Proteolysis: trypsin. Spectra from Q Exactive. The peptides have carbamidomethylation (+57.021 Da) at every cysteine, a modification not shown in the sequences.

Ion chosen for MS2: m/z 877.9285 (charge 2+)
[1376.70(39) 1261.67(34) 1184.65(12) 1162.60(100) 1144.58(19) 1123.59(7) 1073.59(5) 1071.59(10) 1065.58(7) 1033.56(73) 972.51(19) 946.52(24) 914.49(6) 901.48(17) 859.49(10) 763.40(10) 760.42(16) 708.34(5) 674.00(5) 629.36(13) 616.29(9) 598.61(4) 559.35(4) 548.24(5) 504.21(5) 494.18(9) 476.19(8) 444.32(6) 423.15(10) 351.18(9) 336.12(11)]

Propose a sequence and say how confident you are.
1) ASGYDVESSVSNDAILK | secure

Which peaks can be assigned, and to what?
y4 = 444.32, y5 = 559.35, y7 = 760.42, y8 = 859.49, y9 = 946.52, y10 = 1033.56, y11 = 1162.60, y12 = 1261.67, y13 = 1376.70, y11-H2O = 1144.58, b5-H2O = 476.19, int(GYD) = 336.12
Further peaks fit a co-eluting peptide: AAAEHIGLPVNNCVLVAGSQPGVSAAK, charge 3, m/z 877.46; its peaks: y7 = 629.36, y10 = 901.48, y11 = 972.51, y12 = 1071.59